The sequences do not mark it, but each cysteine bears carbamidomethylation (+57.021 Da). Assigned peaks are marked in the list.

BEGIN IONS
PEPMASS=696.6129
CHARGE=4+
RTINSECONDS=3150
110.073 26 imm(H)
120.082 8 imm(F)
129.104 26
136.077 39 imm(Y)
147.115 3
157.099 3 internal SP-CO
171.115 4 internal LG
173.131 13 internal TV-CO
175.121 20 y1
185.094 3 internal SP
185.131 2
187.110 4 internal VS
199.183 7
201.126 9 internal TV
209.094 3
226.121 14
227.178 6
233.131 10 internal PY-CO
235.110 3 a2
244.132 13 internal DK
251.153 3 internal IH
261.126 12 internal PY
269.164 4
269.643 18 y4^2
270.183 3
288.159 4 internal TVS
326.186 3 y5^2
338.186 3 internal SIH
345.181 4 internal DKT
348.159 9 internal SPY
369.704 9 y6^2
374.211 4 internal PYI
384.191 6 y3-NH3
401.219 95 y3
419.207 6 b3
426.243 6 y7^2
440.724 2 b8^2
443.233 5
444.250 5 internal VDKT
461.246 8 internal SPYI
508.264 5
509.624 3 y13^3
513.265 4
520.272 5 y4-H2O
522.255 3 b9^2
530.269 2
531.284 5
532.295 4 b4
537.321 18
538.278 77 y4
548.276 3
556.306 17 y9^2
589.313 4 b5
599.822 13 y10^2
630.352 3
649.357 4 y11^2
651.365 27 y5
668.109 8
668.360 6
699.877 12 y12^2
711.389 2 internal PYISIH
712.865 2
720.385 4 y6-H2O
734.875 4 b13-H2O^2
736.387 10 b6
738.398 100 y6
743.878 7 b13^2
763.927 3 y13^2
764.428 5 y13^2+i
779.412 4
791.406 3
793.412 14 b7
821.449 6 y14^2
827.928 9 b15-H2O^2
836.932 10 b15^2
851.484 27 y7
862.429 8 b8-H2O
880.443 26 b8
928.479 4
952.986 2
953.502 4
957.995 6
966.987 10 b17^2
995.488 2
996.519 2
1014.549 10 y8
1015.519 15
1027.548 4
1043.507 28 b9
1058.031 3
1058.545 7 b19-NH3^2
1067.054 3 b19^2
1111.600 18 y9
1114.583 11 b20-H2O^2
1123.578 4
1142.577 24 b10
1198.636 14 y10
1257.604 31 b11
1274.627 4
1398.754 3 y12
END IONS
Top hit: DFRLGFGSYVDKTVSPYISIHPER (confidence 0.99)
PTMs: none
Error: +5.3 ppm
Matched intensity: 83%
Backbone bonds with an ion: 20 of 23
Organism: Homo sapiens
Stretches of unproven order: D1-R3, P22-E23

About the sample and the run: Source organism: Homo sapiens. Digest: trypsin. Fragmented by HCD.